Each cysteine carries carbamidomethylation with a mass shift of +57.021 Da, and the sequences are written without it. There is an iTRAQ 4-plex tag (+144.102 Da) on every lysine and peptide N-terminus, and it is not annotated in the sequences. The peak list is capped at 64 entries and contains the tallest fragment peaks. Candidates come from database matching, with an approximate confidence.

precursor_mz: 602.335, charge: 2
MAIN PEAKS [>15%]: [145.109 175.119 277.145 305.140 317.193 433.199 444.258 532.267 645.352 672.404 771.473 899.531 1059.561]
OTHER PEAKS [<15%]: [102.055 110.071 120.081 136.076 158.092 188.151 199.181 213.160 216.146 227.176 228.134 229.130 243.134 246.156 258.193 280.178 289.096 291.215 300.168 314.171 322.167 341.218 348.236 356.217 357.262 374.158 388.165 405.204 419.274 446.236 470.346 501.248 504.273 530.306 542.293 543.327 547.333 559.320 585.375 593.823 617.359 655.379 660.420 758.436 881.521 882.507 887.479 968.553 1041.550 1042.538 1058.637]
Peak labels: 102.055: E immonium, 145.109: intact tag, 158.092: y1-NH3, 175.119: y1, 199.181: internal-LL-CO, 213.160: internal-VL, 227.176: internal-LL, 228.134: internal-QV, 229.130: y2-NH3, 243.134: internal-LE, 246.156: y2, 277.145: a1, 300.168: y3-NH3, 305.140: b1, 314.171: internal-LEA, 317.193: y3, 341.218: internal-QVL, 356.217: internal-LLE, 405.204: a2, 433.199: b2, 446.236: y4, 504.273: a3, 532.267: b3, 542.293: y5-NH3, 559.320: y5, 593.823: p-NH3^2+, 617.359: a4, 645.352: b4, 655.379: y6-NH3, 672.404: y6, 758.436: b5, 771.473: y7, 881.521: y8-H2O, 882.507: y8-NH3, 887.479: b6, 899.531: y8
Interpretation: CQVLLEAAR [almost certain, 99%]
Elemental formula: C48[13C]3H90N15[15N]O15S | Theoretical neutral mass: 1202.6563 Da | Cleavages seen: 8 of 8 | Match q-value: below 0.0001 | Order not fixed by the main ion series: none

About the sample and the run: Origin (species): Mus musculus. Experimental condition: material: sperm; itraq mix: Cmtm4 knockout and wild type. Protein digestion was performed with trypsin. Spectra from Q Exactive.